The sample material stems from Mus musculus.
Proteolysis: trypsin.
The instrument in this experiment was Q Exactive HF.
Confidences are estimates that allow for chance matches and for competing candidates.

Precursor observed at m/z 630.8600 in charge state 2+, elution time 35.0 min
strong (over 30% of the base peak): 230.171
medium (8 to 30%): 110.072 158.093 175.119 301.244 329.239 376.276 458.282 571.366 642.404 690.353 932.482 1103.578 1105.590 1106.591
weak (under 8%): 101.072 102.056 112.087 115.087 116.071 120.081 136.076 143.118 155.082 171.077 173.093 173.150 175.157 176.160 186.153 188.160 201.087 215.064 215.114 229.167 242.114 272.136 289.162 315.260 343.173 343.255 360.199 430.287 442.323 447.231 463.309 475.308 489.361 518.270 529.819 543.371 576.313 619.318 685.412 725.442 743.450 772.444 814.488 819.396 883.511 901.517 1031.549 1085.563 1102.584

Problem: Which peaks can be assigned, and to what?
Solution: y(1)+ +R = 175.119; y(3)+ +GG = 289.162; y(4)+ +A = 360.199; y(5)+ +S = 447.231; y(6)+ +A = 518.270; y(7)+ +T = 619.318; y(8)+ +A = 690.353; y(9)+ +E = 819.396; y(10)+ +L = 932.482; b(1)+ +(tmt)-V = 329.239; b(2)+ +L = 442.323; b(3)+ +E = 571.366; b(4)+ +A = 642.404; b(5)+ +T = 743.450; b(6)+ +A = 814.488; b(7)+ +S = 901.517; y(1)-NH3+ = 158.093; y(2)-NH3+ = 215.114; y(3)-NH3+ = 272.136; y(4)-NH3+ = 343.173; b(5)-H2O+ = 725.442; b(7)-H2O+ = 883.511; a(1)+ = 301.244; a(3)+ = 543.371; imm E = 102.056; imm R-NH3 = 112.087; cleaved tag = 230.171

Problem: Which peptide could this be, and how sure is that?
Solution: (tmt)-VLEATASAGGR (99%)

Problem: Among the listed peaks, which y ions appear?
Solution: y1, y3, y4, y5, y6, y7, y8, y9 and y10.

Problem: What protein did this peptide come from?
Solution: Peroxisomal N(1)-acetyl-spermine/spermidine oxidase (Paox, Q8C0L6), residues 35 to 45.

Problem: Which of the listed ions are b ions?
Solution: b1, b2, b3, b4, b5, b6 and b7.

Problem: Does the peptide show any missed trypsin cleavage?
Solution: Zero missed sites.